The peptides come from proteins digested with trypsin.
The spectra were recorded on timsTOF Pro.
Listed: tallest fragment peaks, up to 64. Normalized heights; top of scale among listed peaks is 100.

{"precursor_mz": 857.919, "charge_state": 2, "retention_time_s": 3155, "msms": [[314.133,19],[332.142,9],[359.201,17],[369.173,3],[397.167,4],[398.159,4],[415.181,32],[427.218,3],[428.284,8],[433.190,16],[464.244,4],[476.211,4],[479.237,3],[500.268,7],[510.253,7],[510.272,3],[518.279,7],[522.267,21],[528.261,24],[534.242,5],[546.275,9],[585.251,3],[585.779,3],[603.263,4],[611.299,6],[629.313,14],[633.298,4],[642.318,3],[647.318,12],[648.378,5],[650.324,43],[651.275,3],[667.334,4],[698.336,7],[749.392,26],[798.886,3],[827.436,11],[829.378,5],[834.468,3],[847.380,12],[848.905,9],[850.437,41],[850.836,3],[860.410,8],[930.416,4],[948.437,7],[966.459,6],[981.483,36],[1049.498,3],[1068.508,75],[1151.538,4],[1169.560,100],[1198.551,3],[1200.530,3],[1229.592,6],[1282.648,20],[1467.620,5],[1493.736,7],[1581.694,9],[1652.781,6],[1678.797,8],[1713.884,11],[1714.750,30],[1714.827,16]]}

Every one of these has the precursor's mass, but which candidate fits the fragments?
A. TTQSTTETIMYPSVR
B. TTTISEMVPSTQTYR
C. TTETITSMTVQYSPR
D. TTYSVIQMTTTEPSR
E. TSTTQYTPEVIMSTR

Option C. Matched b and y ions: 0 for A, 1 for B, 14 for C, 1 for D and 0 for E.

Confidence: 0.99
Marked peaks: 359.201 is y3, 522.267 is y4, 650.324 is y5, 749.392 is y6, 850.437 is y7, 981.483 is y8, 1068.508 is y9, 1169.560 is y10, 1282.648 is y11, 332.142 is b3, 433.190 is b4, 546.275 is b5, 647.318 is b6, 966.459 is b9, 633.298 is y5-NH3, 1151.538 is y10-H2O, 798.886 is y14-NH3^2+, 314.133 is b3-H2O, 415.181 is b4-H2O, 528.261 is b5-H2O, 629.313 is b6-H2O, 847.380 is b8-H2O, 948.437 is b9-H2O, 518.279 is a5, 848.905 is parent-H2O^2+, 1714.827 is parent, 476.211 is QYSP internal